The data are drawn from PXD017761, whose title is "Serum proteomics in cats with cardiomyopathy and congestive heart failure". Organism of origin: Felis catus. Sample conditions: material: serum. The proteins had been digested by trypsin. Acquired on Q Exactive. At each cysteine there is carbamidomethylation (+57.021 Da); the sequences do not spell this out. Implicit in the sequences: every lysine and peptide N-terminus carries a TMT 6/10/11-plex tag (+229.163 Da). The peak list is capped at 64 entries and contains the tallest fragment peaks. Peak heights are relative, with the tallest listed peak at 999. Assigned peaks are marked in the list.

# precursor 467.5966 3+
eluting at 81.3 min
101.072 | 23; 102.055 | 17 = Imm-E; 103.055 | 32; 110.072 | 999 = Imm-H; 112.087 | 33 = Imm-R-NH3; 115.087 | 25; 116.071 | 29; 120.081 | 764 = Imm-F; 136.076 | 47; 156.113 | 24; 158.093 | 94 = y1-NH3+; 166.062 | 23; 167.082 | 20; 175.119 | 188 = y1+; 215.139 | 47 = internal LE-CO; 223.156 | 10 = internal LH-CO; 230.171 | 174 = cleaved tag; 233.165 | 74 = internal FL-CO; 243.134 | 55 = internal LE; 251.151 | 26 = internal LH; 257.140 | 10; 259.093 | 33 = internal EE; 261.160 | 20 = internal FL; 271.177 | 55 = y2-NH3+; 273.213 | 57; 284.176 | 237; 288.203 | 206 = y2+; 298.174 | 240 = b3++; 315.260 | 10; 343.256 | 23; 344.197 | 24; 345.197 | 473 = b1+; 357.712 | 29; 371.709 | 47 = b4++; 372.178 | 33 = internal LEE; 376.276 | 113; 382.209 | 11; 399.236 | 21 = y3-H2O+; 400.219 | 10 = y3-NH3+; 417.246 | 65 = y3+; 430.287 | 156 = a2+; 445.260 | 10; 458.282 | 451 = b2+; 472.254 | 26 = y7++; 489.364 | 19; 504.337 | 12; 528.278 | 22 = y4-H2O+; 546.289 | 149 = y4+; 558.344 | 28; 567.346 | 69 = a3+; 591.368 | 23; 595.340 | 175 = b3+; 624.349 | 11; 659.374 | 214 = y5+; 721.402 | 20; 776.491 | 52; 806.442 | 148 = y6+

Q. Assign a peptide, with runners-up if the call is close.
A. DLHFLEELR
Confidence: 99%

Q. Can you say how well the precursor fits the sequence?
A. The theoretical m/z is 467.5960, which gives an error of +1.2 ppm.